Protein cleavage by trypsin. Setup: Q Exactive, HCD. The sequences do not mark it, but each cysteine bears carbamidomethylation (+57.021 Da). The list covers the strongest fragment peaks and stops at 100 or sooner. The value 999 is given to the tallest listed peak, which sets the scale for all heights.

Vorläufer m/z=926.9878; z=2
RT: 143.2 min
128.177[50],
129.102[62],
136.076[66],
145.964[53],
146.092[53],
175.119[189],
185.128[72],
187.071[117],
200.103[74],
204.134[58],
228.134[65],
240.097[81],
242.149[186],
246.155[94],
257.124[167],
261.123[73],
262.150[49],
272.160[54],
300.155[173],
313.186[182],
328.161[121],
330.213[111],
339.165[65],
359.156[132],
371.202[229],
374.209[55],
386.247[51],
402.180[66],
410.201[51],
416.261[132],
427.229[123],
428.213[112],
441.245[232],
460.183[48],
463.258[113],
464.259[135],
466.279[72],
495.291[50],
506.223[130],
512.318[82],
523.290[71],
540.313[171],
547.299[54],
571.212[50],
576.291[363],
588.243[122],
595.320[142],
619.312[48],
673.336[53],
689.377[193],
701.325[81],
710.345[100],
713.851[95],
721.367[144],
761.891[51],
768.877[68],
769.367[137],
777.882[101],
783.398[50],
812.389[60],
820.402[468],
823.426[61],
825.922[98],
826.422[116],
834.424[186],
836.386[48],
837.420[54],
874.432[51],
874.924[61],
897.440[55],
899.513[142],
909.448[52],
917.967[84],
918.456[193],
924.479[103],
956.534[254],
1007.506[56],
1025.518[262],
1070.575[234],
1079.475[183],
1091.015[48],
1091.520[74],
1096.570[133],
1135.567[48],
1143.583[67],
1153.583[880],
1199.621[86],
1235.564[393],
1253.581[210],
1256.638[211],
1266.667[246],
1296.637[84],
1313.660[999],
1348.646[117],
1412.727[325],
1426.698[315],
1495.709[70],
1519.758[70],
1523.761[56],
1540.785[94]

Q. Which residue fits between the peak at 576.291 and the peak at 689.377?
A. The distance between the peaks is 113.086, which fits the residue mass of leucine or isoleucine (L/I), 113.084.

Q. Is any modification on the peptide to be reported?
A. Negative.

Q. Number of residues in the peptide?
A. It has 18 residues.

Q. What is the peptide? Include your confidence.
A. IAQQVGGENGPIICGLAR
Confidence: very high, 99%

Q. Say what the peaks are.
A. y1 at 175.119, b2 at 185.128, internal-GLA at 242.149, y2 at 246.155, b3 at 313.186, internal-AQQ at 328.161, internal-CGLA at 402.180, y4 at 416.261, internal-AQQV at 427.229, b4 at 441.245, a5 at 512.318, b5-NH3 at 523.290, b5 at 540.313, y5 at 576.291, y6 at 689.377, y15-H2O^2+ at 761.891, b8 at 783.398, y16-H2O^2+ at 825.922, y16-H2O^2+ 13C at 826.422, b9 at 897.440, y8 at 899.513, y9 at 956.534, y10 at 1070.575, y11 at 1199.621, y12 at 1256.638, y13-NH3 at 1296.637, y13 at 1313.660, y14 at 1412.727, y15-NH3 at 1523.761, y15 at 1540.785
Probable second peptide in the scan: GELQCIGATTLDEYRK (2+, m/z 927.45): b2 at 187.071, b3 at 300.155, b4 at 428.213, y3 at 466.279, b5 at 588.243, y4 at 595.320, b6 at 701.325, y5 at 710.345, y6 at 823.426, y7 at 924.479, y8 at 1025.518, y10 at 1153.583, y11 at 1266.667, y12 at 1426.698